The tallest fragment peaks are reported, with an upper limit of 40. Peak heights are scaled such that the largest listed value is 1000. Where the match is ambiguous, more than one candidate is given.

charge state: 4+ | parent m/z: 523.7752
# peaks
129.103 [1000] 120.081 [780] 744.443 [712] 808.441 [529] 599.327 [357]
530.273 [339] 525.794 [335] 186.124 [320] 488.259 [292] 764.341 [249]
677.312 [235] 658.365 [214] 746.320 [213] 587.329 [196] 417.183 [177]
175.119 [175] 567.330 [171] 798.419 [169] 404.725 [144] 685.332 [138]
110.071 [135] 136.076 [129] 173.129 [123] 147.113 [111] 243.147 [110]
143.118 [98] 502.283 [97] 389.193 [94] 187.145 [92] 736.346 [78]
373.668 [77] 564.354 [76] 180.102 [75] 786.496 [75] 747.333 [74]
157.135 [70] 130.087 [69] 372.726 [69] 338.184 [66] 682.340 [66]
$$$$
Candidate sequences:
1) EPAHLM[Oxidation]SLFGGKPM[Oxidation]IIYR | fairly high, 90%
Modified residues: oxidation on M6 and oxidation on M14; Molecular formula: C95H150N24O25S2; Error: +3.4 ppm; Protein match: Gelsolin (GSN, Q3SX14); Precursor neutral mass: 2091.072 Da; Residues whose order the peaks leave open: E1-L8, G10-K12, P13-M14
Peak identities:
| m/z | ion |
|---|---|
| 175.12 | y1 +R |
| 338.18 | y2 +Y |
| 564.35 | y4 +II |
| 808.44 | y6 +PM[Oxidation] |
| 404.73 | y6^2 |
| 525.79 | y9^2 +GGK |
| 599.33 | y10^2 +F |
| 744.44 | y6-64 |
| 372.73 | y6-64^2 |
| 567.33 | y10-64^2 |
| 530.27 | b5-18 |
| 677.31 | b6-18 |
| 764.34 | b7-18 |
| 186.12 | int. GK |
| 243.15 | int. GGK |
| 110.07 | immonium H |
| 120.08 | immonium F |
| 136.08 | immonium Y |

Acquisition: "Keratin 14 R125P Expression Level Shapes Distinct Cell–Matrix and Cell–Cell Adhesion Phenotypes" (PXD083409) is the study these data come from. Origin (species): Homo sapiens. enzyme=trypsin. Acquired on Q Exactive HF.